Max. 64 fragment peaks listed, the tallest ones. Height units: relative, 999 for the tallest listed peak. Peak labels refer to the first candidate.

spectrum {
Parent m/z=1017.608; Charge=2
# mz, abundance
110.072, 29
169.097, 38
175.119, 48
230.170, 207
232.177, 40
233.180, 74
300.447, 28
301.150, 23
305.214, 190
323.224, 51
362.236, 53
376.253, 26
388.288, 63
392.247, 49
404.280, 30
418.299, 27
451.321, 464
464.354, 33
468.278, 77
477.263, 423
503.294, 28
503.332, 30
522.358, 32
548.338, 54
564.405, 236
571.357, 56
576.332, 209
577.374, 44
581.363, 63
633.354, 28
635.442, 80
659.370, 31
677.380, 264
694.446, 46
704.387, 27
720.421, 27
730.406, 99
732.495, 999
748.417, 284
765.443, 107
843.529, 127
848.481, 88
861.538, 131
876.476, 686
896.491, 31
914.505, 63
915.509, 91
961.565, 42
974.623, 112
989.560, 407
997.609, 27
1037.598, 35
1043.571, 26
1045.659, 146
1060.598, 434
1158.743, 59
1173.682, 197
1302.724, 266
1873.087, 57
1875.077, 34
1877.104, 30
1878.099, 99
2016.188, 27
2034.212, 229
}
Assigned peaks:
y1 +K[+304.2071]: 451.32
y2 +L: 564.41
y3 +A: 635.44
y4 +P: 732.50
y5 +Q[+0.9840]: 861.54
y6 +L: 974.62
y7 +A: 1045.66
y8 +I: 1158.74
b1 +[+304.2071]-G: 362.24
b2 +D: 477.26
b3 +V: 576.33
b4 +T: 677.38
b5 +A: 748.42
b6 +Q: 876.48
b7 +I: 989.56
b8 +A: 1060.60
b9 +L: 1173.68
b10 +Q[+0.9840]: 1302.72
y8-NH3++: 571.36
b4-H2O: 659.37
b5-H2O: 730.41
b8-NH3: 1043.57
a3: 548.34
a5: 720.42
a6: 848.48
a7: 961.57
precursor: 2034.21
int. PA: 169.10
int. TAQ: 301.15
intact tag: 305.21
Top candidate: [+304.2071]-GDVTAQIALQ[+0.9840]PALK[+304.2071]
Estimated confidence: near certain
Elemental formula: C79[13C]14H158N18[15N]4O27
Calculated monoisotopic mass: 2033.2018 Da
Cleavages seen: 13 of 13
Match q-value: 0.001
Species: Homo sapiens
Order not fixed by the main ion series: none

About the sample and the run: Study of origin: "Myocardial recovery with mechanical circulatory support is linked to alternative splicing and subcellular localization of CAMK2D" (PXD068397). In terms of species, the sample is from Homo sapiens. Heart tissue reduced/alkylated (TCEP, chloroacetamide), SP3 Lys-C/trypsin digestion, TiO2 then Fe-NTA phosphopeptide enrichment, TMTpro labelling, high-pH reversed-phase fractionation into 12 fractions, nanoLC C18 on Q Exactive HF-X, DDA top15 HCD. The protease here was trypsin. Instrument: Q Exactive HF-X. The software merged each recognised isotope cluster into one peak at charge 1.